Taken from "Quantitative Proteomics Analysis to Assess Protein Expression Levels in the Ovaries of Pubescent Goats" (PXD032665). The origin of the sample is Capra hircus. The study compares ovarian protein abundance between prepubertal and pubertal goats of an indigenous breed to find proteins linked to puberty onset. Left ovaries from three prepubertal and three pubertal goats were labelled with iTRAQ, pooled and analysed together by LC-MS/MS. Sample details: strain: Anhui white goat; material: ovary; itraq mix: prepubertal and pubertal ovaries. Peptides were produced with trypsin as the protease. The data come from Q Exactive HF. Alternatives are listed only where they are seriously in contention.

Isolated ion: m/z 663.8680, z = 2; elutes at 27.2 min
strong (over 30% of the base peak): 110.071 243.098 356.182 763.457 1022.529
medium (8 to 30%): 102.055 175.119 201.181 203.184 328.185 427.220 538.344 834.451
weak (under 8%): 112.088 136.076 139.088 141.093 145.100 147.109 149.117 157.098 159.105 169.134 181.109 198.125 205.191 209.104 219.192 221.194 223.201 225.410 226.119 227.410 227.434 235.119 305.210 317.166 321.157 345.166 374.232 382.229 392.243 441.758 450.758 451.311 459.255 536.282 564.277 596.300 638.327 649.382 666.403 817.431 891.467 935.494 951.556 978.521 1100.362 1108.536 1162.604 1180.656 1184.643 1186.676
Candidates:
1) (+42.01)-AELAHPQSK(+304.21) (confidence 99%)
Calculated mass: 1325.7246 Da
Share of listed intensity explained: 57%
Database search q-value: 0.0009
Explained peaks:
immonium E	102.055
immonium H	110.071
PQ internal	226.119
HP internal	235.119
b2	243.098
cleaved tag	305.210
a3	328.185
b3	356.182
y4++	382.229
b4	427.220
y5-H2O++	441.758
y5++	450.758
y1	451.311
a5	536.282
y2	538.344
b5	564.277
y3-NH3	649.382
y3	666.403
y4	763.457